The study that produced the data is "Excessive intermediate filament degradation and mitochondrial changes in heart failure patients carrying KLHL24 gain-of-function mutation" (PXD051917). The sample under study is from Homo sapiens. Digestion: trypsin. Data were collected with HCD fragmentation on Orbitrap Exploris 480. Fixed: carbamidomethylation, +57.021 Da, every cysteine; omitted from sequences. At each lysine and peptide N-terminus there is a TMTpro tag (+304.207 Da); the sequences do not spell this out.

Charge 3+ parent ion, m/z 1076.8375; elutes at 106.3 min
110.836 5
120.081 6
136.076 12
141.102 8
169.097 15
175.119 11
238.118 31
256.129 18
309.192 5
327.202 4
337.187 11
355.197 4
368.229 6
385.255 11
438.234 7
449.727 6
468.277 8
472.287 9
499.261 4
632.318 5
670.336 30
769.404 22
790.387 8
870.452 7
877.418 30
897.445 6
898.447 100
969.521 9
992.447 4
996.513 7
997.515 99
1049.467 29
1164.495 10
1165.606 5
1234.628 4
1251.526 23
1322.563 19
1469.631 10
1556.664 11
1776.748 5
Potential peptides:
#1 YSDVEVPASVTGYSFASDGDSGTCSPLR 0.99
Mods: only the fixed ones
Calculated mass: 3227.4889 Da
Mass error: +0.5 ppm
Intensity explained: 91%
Cleavages seen: 20 of 27
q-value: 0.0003
Protein: Alpha-adducin (ADD1, P35611)
Species: Homo sapiens
Observed mass: 3227.491 Da
Stretches of unproven order: S2-D3, P7-A8, S9-T11, G12-Y13, G22-T23, P26-L27
Marked peaks:
120.08,imm. F
136.08,imm. Y
141.10,int(PA-28)
169.10,int(PA)
175.12,y1
238.12,int(PAS-18)
256.13,int(PAS)
355.20,int(VPAS)
368.23,y3-17
385.26,y3
468.28,b1
472.29,y4
632.32,y5
670.34,b3
769.40,b4
790.39,y7
870.45,a5
877.42,y8
898.45,b5
969.52,a6
992.45,y9
997.52,b6
1049.47,y10
1164.50,y11
1165.61,b8
1234.63,b9-18
1251.53,y12
1322.56,y13
1469.63,y14
1556.66,y15
1776.75,y17